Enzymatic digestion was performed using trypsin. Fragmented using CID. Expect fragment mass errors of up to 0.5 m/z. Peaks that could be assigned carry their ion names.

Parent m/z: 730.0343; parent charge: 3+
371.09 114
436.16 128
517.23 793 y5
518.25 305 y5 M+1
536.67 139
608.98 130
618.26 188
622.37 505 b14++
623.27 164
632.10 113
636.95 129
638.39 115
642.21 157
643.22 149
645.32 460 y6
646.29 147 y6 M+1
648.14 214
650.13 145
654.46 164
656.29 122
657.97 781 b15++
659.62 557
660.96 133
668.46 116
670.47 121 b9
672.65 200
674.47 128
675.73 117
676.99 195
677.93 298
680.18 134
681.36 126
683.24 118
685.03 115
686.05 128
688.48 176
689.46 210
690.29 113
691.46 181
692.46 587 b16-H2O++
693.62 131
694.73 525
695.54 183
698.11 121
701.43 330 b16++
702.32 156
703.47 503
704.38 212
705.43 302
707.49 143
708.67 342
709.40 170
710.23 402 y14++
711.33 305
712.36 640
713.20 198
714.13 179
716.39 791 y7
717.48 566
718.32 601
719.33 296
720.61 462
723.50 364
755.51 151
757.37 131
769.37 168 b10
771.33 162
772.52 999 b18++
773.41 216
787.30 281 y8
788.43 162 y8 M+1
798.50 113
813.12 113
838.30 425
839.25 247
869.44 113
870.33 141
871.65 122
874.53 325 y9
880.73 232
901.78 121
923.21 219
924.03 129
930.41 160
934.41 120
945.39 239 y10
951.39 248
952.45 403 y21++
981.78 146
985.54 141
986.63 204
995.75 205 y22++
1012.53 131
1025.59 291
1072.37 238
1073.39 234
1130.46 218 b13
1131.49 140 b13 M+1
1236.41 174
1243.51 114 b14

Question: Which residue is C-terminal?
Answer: K = lysine.

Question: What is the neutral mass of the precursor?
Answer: Taking the proton mass 1.00728 off the m/z and then multiplying by 3 gives 2187.081 Da.

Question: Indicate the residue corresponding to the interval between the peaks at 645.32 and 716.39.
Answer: The gap comes to 71.07. The residue that fits is alanine (A), residue mass 71.04.

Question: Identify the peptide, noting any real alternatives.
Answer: VVSAAGGGAVMDDIASAAQPTTAK
Est. probability: 0.99

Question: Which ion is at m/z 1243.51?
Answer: The peak at m/z 1243.51 belongs to b14, i.e. the first 14 residues (VVSAAGGGAVMDDI), charge 1+.

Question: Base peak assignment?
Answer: The identity of the m/z 772.52 peak is b18++: the first 18 residues (VVSAAGGGAVMDDIASAA), charge 2+.

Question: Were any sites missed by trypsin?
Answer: Zero missed sites.

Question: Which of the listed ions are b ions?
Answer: b9, b10, b13, b14, b15, b16 and b18.